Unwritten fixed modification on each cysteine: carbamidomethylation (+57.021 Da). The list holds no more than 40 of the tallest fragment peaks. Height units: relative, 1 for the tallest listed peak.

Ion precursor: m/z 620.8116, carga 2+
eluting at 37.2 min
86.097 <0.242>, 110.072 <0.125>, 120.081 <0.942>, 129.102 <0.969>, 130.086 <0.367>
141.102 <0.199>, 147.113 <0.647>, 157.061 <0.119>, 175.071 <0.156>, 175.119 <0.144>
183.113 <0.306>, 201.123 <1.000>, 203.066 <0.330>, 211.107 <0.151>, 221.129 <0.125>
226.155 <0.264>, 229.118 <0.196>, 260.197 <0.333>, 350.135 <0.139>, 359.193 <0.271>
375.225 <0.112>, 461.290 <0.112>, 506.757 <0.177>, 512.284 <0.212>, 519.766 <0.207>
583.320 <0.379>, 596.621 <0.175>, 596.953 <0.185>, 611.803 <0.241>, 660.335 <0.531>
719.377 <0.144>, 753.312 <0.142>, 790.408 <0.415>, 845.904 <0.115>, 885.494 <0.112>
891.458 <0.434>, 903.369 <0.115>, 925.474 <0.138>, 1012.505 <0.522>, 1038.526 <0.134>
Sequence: EVSDNIAHDLK, confident, 99%
Chemical formula: C52H85N15O20 | Precursor mass error: -0.7 ppm | Explained intensity: 54% | Backbone bonds with an ion: 7 of 10
Fragment matches:
86.097: immonium L/I
110.072: immonium H
129.102: y1-H2O
130.086: y1-NH3
147.113: y1
175.071: int SD-CO
201.123: a2
203.066: int SD
211.107: b2-H2O
229.118: b2
260.197: y2
375.225: y3
506.757: y9++
512.284: y4
583.320: y5
611.803: precursor-H2O++
925.474: y8
1012.505: y9

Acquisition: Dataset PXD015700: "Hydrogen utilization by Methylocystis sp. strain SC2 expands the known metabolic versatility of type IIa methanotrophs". Species of origin: Methylocystis hydrogenophila. Sample details: strain: SC2; material: cells. Proteolytic enzyme: trypsin. MS instrument: Q Exactive.